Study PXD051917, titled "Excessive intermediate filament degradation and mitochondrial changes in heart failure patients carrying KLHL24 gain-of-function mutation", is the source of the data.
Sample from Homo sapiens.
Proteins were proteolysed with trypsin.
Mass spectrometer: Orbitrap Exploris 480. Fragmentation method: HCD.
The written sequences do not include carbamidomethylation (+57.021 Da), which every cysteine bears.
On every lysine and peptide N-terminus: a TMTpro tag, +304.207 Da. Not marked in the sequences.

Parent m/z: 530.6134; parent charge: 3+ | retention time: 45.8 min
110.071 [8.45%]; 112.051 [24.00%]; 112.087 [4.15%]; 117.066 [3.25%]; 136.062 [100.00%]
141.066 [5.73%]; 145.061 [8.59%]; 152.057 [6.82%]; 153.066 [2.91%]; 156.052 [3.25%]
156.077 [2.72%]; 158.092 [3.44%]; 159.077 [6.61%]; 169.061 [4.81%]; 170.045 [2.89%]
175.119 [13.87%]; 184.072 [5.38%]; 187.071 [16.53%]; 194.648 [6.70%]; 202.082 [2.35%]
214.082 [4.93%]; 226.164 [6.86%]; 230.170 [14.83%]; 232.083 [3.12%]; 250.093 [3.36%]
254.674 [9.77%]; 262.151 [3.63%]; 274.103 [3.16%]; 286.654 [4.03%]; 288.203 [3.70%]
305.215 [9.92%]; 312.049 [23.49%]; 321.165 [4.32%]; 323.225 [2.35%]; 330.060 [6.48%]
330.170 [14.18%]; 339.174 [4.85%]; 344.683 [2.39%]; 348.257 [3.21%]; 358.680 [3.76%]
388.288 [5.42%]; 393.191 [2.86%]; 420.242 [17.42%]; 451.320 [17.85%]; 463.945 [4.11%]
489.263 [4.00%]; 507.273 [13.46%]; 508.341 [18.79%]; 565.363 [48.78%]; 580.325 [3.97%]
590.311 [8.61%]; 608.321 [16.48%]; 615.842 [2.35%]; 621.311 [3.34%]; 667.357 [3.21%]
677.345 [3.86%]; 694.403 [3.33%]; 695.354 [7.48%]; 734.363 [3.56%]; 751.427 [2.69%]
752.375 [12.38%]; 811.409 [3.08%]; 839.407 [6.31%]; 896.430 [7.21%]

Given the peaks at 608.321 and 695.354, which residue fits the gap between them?
Gap: 87.033 | Match: serine (S) | Residue mass: 87.032

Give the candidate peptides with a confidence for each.
  DSTSGSGEGGK | 0.99

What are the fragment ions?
[(565.363, "y(3)"), (508.341, "y(2)"), (451.320, "y(1)"), (420.242, "b(1)"), (608.321, "b(3)"), (507.273, "b(2)"), (752.375, "b(5)"), (305.215, "tag ion"), (254.674, "y(2)++"), (590.311, "b(3)-H2O"), (695.354, "b(4)"), (896.430, "b(7)"), (226.164, "y(1)++"), (839.407, "b(6)"), (184.072, "int. GSG-H2O"), (489.263, "b(2)-H2O"), (580.325, "a(3)"), (677.345, "b(4)-H2O"), (734.363, "b(5)-H2O"), (694.403, "y(4)"), (667.357, "a(4)"), (274.103, "int. SGE"), (811.409, "a(6)"), (751.427, "y(5)"), (202.082, "int. GSG")]

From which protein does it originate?
DnaJ homolog subfamily B member 14 (DNAJB14, Q8TBM8), residues 80 to 90.

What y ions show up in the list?
y1, y2, y3, y4 and y5.

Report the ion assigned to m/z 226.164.
The peak at m/z 226.164 is y(1)++: the last residue (K), charge 2+.